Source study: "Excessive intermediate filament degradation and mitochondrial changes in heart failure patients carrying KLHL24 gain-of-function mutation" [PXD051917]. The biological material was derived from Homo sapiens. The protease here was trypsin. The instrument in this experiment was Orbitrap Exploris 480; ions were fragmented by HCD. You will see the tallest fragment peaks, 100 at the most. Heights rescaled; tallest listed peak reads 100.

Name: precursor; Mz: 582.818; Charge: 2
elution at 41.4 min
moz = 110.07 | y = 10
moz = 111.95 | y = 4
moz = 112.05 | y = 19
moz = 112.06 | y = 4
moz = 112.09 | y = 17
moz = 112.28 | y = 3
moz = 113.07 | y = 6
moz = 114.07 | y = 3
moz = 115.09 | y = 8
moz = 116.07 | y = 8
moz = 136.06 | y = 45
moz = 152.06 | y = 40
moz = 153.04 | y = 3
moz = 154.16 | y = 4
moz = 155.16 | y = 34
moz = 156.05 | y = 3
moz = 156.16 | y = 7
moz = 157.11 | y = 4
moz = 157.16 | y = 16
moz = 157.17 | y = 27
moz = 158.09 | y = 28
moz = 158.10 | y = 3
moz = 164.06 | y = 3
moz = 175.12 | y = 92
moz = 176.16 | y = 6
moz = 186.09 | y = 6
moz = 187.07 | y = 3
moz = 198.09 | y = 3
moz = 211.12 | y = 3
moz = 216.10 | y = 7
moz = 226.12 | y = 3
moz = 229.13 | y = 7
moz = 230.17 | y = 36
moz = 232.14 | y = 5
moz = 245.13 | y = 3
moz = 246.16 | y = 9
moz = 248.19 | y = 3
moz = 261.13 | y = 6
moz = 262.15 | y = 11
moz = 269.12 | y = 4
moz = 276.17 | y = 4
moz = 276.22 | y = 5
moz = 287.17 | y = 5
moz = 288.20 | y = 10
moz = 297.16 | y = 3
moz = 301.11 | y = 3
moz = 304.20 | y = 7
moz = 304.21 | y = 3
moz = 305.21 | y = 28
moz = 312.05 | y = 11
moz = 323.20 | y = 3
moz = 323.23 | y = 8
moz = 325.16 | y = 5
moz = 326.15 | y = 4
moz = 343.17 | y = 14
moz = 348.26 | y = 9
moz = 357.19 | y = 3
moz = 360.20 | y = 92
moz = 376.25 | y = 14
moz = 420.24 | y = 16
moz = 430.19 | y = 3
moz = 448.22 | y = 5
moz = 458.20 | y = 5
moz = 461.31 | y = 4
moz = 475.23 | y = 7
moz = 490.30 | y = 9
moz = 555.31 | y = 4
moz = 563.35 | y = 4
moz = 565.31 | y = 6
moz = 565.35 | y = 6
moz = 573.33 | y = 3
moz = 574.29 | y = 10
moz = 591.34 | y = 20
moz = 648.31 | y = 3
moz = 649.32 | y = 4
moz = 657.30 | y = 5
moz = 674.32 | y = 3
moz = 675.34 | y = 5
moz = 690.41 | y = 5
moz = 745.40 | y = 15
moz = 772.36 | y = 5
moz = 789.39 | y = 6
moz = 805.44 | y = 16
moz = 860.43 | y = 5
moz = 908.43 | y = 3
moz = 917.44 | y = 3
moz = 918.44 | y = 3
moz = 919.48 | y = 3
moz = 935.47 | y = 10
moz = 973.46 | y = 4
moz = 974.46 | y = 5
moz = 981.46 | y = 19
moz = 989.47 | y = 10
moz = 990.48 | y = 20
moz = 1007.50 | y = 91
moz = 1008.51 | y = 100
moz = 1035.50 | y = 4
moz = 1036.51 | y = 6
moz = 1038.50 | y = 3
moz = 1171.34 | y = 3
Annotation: 360.20: y3, 175.12: y1, 305.21: intact tag, 158.09: y1-NH3, 591.34: b3, 112.09: R-NH3 immonium, 805.44: b5, 376.25: b1, 343.17: y3-NH3, 574.29: y5, 246.16: y2, 490.30: b2, 348.26: a1, 475.23: y4, 229.13: y2-NH3, 789.39: y7, 675.34: y6, 772.36: y7-NH3, 690.41: b4, 458.20: y4-NH3, 563.35: a3, 157.11: y1-H2O, 573.33: b3-H2O, 919.48: b6, 301.11: internal DNA, 430.19: internal NTVD
Proposed sequence: [+304.2071]-ANTVDNAR
Confidence in the match: confident, 99%
Alternative assignments: none
Mods: a TMTpro tag on the N-terminus; Elemental formula: C41[13C]7H82N14[15N]2O17; Monoisotopic mass: 1163.6219 Da; Backbone bonds with an ion: 7 of 7; From protein: Keratin, type I cytoskeletal 18 (KRT18, P05783); Position in protein: 142-149; Protein's organism: Homo sapiens; Precursor neutral mass: 1163.621 Da